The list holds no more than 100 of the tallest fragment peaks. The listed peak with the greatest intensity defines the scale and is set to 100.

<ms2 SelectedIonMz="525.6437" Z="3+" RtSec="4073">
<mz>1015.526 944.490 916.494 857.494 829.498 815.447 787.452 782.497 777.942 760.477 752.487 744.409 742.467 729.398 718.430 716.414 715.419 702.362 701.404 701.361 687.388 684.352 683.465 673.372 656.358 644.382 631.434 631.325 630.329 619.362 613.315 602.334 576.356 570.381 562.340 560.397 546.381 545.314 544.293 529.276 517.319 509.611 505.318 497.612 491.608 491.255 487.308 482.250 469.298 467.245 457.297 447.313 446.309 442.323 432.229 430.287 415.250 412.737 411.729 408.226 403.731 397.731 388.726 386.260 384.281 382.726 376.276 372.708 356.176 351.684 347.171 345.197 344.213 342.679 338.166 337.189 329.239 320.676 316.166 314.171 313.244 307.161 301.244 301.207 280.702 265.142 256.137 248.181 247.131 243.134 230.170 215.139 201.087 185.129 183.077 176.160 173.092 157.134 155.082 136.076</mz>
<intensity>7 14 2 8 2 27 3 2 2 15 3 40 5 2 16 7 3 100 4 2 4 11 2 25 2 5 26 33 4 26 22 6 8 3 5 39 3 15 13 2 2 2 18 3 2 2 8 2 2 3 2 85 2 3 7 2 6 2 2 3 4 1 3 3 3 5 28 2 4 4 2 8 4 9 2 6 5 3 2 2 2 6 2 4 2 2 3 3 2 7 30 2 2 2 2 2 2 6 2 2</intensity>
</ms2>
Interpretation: (+229.16)-DSLQAIVNEK(+229.16)
Match probability: 99%
PTMs: a TMT 6/10/11-plex tag on the N-terminus and a TMT 6/10/11-plex tag on K10; Molecular formula: C63[13C]8H121N15[15N]2O22; Calculated monoisotopic mass: 1573.9081 Da; Matched intensity: 29%; Bond coverage: 9 of 9; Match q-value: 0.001; Precursor neutral mass: 1573.909 Da
Matched peaks:
b5: 744.409
tag ion: 230.170
y1: 376.276
y3: 619.362
b4: 673.372
y2: 505.318
y4: 718.430
b3: 545.314
y2-H2O: 487.308
b6: 857.494
b1: 345.197
b2: 432.229
a5: 716.414
y3-NH3: 602.334
y4-NH3: 701.404
a3: 517.319
a6: 829.498

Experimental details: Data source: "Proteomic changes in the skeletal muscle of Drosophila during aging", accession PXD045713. Derived from Drosophila melanogaster. Sample details: run type: fraction series; strain: w1118; material: thorax (skeletal muscle), male; mixed conditions: age 1 week and 8 weeks; fraction: 13. Digestion was done with trypsin. The instrument was Orbitrap Fusion, and the fragmentation method was HCD.